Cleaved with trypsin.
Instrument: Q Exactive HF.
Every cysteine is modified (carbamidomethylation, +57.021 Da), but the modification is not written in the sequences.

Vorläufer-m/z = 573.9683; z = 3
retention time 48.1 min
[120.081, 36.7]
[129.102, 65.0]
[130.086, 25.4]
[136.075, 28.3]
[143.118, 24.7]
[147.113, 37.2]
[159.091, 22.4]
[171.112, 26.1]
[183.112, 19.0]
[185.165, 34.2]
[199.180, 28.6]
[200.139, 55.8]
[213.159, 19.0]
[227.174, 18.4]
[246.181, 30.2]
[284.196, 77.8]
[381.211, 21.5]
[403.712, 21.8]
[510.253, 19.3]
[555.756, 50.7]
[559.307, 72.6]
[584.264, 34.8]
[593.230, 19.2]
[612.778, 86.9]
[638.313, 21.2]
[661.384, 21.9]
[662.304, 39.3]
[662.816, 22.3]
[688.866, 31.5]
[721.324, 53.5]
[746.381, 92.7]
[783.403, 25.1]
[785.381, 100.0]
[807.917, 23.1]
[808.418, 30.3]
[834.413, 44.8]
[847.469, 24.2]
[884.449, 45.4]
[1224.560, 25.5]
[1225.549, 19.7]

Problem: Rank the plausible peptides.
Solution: GLIIVGGPDDSHPSEVK - confident, 99%

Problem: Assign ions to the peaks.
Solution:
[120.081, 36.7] [n/a]
[129.102, 65.0] [y1-H2O]
[130.086, 25.4] [y1-NH3]
[136.075, 28.3] [n/a]
[143.118, 24.7] [a2]
[147.113, 37.2] [y1]
[159.091, 22.4] [n/a]
[171.112, 26.1] [b2]
[183.112, 19.0] [n/a]
[185.165, 34.2] [n/a]
[199.180, 28.6] [n/a]
[200.139, 55.8] [n/a]
[213.159, 19.0] [n/a]
[227.174, 18.4] [n/a]
[246.181, 30.2] [y2]
[284.196, 77.8] [b3]
[381.211, 21.5] [n/a]
[403.712, 21.8] [n/a]
[510.253, 19.3] [n/a]
[555.756, 50.7] [y10++]
[559.307, 72.6] [y5]
[584.264, 34.8] [y11++]
[593.230, 19.2] [n/a]
[612.778, 86.9] [y12++]
[638.313, 21.2] [n/a]
[661.384, 21.9] [n/a]
[662.304, 39.3] [y13++]
[662.816, 22.3] [n/a]
[688.866, 31.5] [n/a]
[721.324, 53.5] [n/a]
[746.381, 92.7] [n/a]
[783.403, 25.1] [y7]
[785.381, 100.0] [n/a]
[807.917, 23.1] [n/a]
[808.418, 30.3] [n/a]
[834.413, 44.8] [n/a]
[847.469, 24.2] [n/a]
[884.449, 45.4] [n/a]
[1224.560, 25.5] [n/a]
[1225.549, 19.7] [n/a]